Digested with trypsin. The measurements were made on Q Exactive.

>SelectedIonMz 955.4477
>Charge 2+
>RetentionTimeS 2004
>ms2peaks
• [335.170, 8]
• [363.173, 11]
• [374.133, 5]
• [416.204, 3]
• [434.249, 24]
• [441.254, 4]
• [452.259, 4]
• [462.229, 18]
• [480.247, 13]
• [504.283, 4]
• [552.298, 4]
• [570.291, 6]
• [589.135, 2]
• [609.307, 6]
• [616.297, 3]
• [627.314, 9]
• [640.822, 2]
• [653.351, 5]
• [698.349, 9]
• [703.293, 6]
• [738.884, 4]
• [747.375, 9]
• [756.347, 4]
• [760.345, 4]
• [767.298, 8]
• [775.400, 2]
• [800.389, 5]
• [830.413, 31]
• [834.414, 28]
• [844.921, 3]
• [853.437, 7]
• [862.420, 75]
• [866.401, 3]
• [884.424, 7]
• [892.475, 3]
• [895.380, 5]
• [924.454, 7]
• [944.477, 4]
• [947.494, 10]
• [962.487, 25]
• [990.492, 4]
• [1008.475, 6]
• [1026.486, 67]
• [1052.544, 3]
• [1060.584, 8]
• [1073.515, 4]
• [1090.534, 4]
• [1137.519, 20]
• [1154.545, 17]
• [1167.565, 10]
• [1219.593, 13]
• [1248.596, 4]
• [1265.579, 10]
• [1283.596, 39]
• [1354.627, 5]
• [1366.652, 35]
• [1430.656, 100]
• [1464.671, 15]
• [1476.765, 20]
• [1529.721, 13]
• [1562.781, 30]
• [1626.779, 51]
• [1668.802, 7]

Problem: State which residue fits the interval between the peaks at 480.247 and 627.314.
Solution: The spacing comes out at 147.067. That corresponds to phenylalanine (F), residue mass 147.068.

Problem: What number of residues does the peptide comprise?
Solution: Length: 16 residues.

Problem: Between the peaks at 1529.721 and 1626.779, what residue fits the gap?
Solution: Difference 97.058, in line with proline (P) (residue mass 97.053).

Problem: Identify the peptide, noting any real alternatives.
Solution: EGPPVFEQPEM[Oxidation]TYEKL (99%)

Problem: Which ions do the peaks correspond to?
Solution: 1430.656 y11 | 862.420 y14^2 | 1026.486 y8 | 1626.779 y13 | 1283.596 y10 | 1366.652 y11-CH4SO | 1562.781 y13-CH4SO | 962.487 y8-CH4SO | 1137.519 y9-NH3 | 1154.545 y9 | 1219.593 y10-CH4SO | 480.247 b5 | 1529.721 y12 | 363.173 b4-H2O | 1265.579 y10-H2O | 698.349 int. PPVFEQ | 627.314 b6 | 767.298 int. PEM[Oxidation]TYE | 884.424 b8 | 1008.475 y8-H2O | 570.291 int. PPVFE | 609.307 b6-H2O | 800.389 y6 | 653.351 y5 | 552.298 y4 | 441.254 int. PPVF | 866.401 b8-H2O

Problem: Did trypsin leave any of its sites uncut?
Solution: 1, after K15.

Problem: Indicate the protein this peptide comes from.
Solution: Ribulose bisphosphate carboxylase/oxygenase activase, chloroplastic (RCA, P10896), residues 378 to 393; number of other genes with the same peptide: 1.

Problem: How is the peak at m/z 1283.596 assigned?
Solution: The peak at m/z 1283.596 belongs to y10, i.e. the last 10 residues (EQPEMTYEKL), charge 1+.

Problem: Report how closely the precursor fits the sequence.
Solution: The calculated m/z comes out at 955.4480, for an error of -0.4 ppm.